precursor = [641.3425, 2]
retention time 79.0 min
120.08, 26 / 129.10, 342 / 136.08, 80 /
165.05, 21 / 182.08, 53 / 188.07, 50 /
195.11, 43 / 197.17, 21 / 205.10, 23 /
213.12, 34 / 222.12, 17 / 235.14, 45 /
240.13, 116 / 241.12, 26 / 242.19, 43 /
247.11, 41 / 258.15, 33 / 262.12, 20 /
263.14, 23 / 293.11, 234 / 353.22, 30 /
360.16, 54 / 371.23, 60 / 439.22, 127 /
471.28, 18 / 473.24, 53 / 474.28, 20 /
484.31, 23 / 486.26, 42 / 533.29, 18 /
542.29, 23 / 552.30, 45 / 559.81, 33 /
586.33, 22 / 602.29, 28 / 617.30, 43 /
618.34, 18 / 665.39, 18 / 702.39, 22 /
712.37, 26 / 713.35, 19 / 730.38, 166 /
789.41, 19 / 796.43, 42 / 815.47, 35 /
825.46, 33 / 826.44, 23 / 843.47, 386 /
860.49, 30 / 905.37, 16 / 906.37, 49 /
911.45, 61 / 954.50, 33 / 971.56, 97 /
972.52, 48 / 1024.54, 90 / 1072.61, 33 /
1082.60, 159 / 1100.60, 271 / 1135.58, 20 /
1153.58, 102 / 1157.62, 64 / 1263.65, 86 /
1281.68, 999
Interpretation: KEIDMLLKEY
Certainty: 99%
PTMs: none; Chemical formula: C58H96N12O18S; Theoretical neutral mass: 1280.6686 Da; Mass error: +1.4 ppm; Bond coverage: 9 of 9; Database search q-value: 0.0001; Source protein: Programmed cell death protein 4 (PDCD4, Q53EL6); Protein's organism: Homo sapiens; Precursor neutral mass: 1280.670 Da
Peak annotations:
m/z 136.08: immonium Y
m/z 182.08: y1
m/z 240.13: b2-H2O
m/z 241.12: b2-NH3
m/z 242.19: internal LK
m/z 258.15: b2
m/z 293.11: y2-H2O
m/z 353.22: b3-H2O
m/z 360.16: internal IDM
m/z 371.23: b3
m/z 439.22: y3
m/z 473.24: internal IDML
m/z 484.31: internal LLKE
m/z 486.26: b4
m/z 542.29: b9-NH3^2+
m/z 552.30: y4
m/z 617.30: b5
m/z 665.39: y5
m/z 702.39: a6
m/z 712.37: b6-H2O
m/z 713.35: b6-NH3
m/z 730.38: b6
m/z 796.43: y6
m/z 815.47: a7
m/z 825.46: b7-H2O
m/z 826.44: b7-NH3
m/z 843.47: b7
m/z 911.45: y7
m/z 971.56: b8
m/z 1024.54: y8
m/z 1072.61: a9
m/z 1082.60: b9-H2O
m/z 1100.60: b9
m/z 1135.58: y9-H2O
m/z 1153.58: y9
m/z 1281.68: p

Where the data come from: In terms of species, the sample is from Homo sapiens. A protease was not used on the sample before the peptides were measured. Source instrument: Orbitrap Ascend.